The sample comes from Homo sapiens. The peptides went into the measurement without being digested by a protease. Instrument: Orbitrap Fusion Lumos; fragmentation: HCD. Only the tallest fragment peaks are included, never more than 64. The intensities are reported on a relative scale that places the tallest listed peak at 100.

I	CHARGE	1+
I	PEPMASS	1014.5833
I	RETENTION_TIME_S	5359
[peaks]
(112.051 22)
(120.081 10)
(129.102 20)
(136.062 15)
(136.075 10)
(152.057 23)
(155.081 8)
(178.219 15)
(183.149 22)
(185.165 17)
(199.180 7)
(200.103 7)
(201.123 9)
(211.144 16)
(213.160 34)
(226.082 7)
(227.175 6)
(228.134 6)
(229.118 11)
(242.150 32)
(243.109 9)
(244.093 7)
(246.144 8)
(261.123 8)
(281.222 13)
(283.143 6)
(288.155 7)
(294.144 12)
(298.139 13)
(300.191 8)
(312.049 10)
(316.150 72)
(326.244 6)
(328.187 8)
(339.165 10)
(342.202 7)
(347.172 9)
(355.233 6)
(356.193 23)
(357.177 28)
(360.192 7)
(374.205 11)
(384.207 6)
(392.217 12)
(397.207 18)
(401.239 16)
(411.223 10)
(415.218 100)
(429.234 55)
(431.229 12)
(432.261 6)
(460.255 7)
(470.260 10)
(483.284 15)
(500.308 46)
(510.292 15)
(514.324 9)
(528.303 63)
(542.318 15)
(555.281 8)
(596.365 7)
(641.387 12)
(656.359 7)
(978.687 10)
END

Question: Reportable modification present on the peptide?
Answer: No modification to report.

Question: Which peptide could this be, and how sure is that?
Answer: VLSDIIQNL
Conf.: 99%
Other candidates: nothing close

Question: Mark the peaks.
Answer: a2 185.165 | b2 213.160 | y2-H2O 228.134 | y2 246.144 | internal-LSD-H2O 298.139 | b3 300.191 | internal-LSD 316.150 | internal-DII 342.202 | internal-IIQ 355.233 | y3-H2O 356.193 | y3 374.205 | b4-H2O 397.207 | b4 415.218 | internal-LSDI 429.234 | y4-NH3 470.260 | a5 500.308 | b5-H2O 510.292 | b5 528.303 | b6 641.387